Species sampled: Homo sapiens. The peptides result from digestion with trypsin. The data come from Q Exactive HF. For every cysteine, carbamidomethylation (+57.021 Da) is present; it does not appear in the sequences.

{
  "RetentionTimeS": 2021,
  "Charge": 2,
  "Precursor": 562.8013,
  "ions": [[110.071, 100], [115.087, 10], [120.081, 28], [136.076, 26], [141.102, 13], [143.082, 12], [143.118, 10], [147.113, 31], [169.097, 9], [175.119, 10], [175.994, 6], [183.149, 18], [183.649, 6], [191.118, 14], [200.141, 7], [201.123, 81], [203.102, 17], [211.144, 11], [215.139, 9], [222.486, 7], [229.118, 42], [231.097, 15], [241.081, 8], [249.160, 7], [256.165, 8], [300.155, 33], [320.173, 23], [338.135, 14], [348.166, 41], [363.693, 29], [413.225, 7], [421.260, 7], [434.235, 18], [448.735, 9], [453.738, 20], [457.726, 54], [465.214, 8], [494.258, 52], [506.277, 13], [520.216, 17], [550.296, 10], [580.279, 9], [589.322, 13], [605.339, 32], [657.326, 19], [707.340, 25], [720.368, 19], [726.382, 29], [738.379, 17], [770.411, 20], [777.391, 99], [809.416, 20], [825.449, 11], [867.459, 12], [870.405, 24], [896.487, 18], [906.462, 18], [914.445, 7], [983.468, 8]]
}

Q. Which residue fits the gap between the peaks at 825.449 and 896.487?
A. gap=71.038; residue=alanine (A); residue mass=71.037

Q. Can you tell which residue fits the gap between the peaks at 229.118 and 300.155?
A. Between the peaks lies a gap of 71.037, matching alanine (A), for which the residue mass is 71.037.

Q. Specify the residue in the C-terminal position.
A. Lysine, i.e. K.

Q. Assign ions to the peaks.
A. 110.07 [imm H], 201.12 [a2], 229.12 [b2], 300.16 [b3], 147.11 [y1], 726.38 [y6], 363.69 [y6++], 896.49 [y8], 589.32 [y5], 825.45 [y7], 413.23 [y7++]

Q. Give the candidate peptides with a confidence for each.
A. {"DLAVHLEAEK": "confident, 99%"}

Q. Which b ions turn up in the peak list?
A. b2 and b3.

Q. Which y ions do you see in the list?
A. y1, y5, y6, y7 and y8.

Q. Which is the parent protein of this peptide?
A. Golgin subfamily A member 4 (GOLGA4, Q13439), residues 589 to 598.